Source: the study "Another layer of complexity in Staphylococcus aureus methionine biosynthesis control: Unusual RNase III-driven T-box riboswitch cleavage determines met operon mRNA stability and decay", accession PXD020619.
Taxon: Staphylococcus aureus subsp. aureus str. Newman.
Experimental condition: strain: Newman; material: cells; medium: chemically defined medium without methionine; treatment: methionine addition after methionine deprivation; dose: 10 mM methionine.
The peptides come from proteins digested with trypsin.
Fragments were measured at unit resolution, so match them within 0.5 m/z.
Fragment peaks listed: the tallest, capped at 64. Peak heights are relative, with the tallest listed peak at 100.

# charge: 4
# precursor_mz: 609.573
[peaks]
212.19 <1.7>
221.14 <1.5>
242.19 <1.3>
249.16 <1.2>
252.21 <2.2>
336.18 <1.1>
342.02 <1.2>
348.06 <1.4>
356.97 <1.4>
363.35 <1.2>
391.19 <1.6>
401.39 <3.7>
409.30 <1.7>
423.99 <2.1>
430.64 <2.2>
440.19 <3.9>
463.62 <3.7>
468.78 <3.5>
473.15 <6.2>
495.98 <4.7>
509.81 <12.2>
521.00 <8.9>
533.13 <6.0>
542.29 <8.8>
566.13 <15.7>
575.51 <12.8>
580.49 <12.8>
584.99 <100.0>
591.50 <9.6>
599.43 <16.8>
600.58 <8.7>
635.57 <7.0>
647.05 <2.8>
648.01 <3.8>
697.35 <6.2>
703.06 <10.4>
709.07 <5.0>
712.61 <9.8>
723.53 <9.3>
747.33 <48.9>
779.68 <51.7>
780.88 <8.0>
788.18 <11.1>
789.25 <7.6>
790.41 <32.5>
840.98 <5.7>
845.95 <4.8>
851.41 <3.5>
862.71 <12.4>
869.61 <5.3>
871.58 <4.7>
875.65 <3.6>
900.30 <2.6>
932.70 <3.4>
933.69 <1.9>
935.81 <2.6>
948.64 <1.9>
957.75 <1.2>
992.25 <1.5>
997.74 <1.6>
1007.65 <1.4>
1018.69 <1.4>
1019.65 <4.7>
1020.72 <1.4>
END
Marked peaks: 599.43 (y5+), 712.61 (y6+ +I), 875.65 (y7+ +Y), 932.70 (y8+ +G), 1019.65 (y9+ +S), 900.30 (y15++), 935.81 (y16++ +A), 747.33 (y21+++), 779.68 (y22+++ +P), 851.41 (b10+), 635.57 (b13++ +R[Label:13C(6)15N(4)]HD), 709.07 (b14++ +F), 521.00 (b16+++ +SG), 862.71 (b17++ +Y), 575.51 (b17+++), 723.53 (b21+++ or y20+++), 600.58 (y5+ M+1), 933.69 (y8+ M+1), 1020.72 (y9+ M+1)
Likeliest peptide: VPAGGALAVDR[Label:13C(6)15N(4)]HDFSGYITETLK[Label:13C(6)15N(2)]
Reliability: 0.99
Mods: a heavy SILAC label on R11 and a heavy SILAC label on K23; Calculated mass: 2434.2611 Da; Explained intensity: 40%; Bond coverage: 11 of 22; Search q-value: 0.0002; Source protein: Methylenetetrahydrofolate--tRNA-(uracil-5-)-methyltransferase TrmFO (trmFO, A6QGF1); Species: Staphylococcus aureus; Precursor neutral mass: 2434.263 Da